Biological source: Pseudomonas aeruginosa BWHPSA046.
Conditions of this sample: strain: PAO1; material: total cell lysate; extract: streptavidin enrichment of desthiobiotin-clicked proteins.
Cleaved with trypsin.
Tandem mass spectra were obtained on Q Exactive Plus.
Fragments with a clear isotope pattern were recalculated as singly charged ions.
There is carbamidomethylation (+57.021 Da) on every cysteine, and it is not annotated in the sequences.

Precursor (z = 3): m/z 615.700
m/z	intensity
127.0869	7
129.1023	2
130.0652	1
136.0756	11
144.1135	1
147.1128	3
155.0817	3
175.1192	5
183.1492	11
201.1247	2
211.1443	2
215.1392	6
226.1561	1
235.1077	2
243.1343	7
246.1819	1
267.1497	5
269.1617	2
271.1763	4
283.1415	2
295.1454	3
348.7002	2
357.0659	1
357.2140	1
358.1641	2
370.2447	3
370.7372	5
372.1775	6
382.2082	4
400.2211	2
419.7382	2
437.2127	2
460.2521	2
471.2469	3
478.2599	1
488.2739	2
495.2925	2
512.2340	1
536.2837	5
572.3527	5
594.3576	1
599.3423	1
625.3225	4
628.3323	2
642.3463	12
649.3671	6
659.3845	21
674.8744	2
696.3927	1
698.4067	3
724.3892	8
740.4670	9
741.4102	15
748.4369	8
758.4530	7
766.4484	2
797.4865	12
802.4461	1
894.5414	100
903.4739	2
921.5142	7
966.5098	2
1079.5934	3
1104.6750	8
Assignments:
127.0869: PG-CO internal
129.1023: y1-H2O
147.1128: y1
155.0817: PG internal
183.1492: PL-CO internal
211.1443: PL internal
215.1392: a2
243.1343: b2
246.1819: y2
271.1763: VK(+43.01) internal
283.1415: PGQ internal
358.1641: EEV internal
370.2447: VK(+43.01)V internal
370.7372: y7++
372.1775: b3
382.2082: PGQV internal
400.2211: EVK(+43.01) internal
419.7382: b7++
437.2127: PGPGQ internal
471.2469: b4
495.2925: PGQVL internal
536.2837: PGPGQV internal
594.3576: PGQVLV internal
625.3225: b5-NH3
642.3463: b5
724.3892: b6-NH3
740.4670: y7
741.4102: b6
797.4865: y8
894.5414: y9
1104.6750: y11
Candidate: IEEVK(+43.01)VPLPGPGQVLVK (highly likely, 90%)
Formula: C85H145N21O24
Monoisotopic mass: 1844.0771 Da
Share of listed intensity explained: 68%
Observed mass: 1844.078 Da
Order not fixed by the main ion series: I1-E2, P11-L15